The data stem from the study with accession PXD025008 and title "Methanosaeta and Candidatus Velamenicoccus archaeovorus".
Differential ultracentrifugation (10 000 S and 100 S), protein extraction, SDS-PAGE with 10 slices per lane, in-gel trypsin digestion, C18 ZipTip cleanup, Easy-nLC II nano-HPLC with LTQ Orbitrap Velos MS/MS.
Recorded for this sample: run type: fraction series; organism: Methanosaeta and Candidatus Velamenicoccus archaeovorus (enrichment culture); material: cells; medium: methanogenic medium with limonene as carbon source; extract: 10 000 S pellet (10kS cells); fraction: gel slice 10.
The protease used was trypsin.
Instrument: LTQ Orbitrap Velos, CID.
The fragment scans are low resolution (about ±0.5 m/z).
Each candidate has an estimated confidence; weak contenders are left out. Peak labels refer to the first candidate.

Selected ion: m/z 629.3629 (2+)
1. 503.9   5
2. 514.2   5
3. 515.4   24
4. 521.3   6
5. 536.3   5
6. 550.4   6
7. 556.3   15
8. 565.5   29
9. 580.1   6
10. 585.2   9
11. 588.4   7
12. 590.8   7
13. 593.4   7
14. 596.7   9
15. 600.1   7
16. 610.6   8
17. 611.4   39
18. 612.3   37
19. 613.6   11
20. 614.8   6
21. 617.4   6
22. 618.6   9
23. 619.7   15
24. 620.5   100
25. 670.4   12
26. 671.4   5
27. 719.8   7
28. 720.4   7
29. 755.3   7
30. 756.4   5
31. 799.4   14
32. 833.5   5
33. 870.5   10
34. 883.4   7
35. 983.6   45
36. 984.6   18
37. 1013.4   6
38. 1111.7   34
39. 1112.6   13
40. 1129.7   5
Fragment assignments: 515.4 -> y9^2+, 556.3 -> b10^2+, 580.1 -> y10^2+, 588.4 -> y5, 620.5 -> precursor-18^2+, 670.4 -> b6, 671.4 -> b6 isotope, 799.4 -> b7, 870.5 -> b8, 983.6 -> b9, 984.6 -> b9 isotope, 1111.7 -> b10, 1112.6 -> b10 isotope
Proposed peptide: VEAVRDEALKK
Probability correct: 99%
Molecular formula: C54H96N16O18
Intensity explained: 52%
Neutral mass: 1256.711 Da